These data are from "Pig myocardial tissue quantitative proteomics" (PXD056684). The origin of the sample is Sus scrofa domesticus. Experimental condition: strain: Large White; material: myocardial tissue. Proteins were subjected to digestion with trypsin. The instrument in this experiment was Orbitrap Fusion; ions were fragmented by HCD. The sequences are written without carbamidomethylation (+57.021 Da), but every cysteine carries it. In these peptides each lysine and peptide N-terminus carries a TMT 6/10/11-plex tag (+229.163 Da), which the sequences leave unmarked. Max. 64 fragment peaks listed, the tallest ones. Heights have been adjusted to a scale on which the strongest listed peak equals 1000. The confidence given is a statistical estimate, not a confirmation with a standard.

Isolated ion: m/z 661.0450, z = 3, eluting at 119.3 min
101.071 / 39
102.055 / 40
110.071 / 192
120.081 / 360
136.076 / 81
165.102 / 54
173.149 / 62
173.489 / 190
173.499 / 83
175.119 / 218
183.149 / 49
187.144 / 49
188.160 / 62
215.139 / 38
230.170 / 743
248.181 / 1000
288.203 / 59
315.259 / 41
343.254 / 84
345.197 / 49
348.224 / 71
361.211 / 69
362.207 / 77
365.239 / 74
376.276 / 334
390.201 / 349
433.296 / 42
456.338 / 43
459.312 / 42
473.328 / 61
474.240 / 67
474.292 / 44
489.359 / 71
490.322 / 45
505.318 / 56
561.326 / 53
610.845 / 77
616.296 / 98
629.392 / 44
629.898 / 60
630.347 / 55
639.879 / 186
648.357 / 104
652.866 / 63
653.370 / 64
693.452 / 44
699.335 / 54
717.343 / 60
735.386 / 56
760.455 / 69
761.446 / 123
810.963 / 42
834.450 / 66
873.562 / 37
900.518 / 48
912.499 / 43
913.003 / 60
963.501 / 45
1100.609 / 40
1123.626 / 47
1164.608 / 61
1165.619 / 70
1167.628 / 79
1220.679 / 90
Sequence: MISSLPIEADKYR (99%)
Molecular formula: C83[13C]8H151N19[15N]2O25S
Monoisotopic mass: 1980.1120 Da
Cleavages seen: 9 of 12
Measured neutral mass: 1980.113 Da
Residues the ladder does not order: I7-E8, A9-D10, K11-Y12
Fragment annotation: 175.12: y1, 348.22: y3(2+), 1123.63: y7, 1220.68: y8, 610.85: y8(2+), 810.96: y12(2+), 361.21: b1, 474.29: b2, 561.33: b3, 648.36: b4, 761.45: b5, 1100.61: b8, 630.35: b4-18, 102.06: immonium E, 136.08: immonium Y, 230.17: whole tag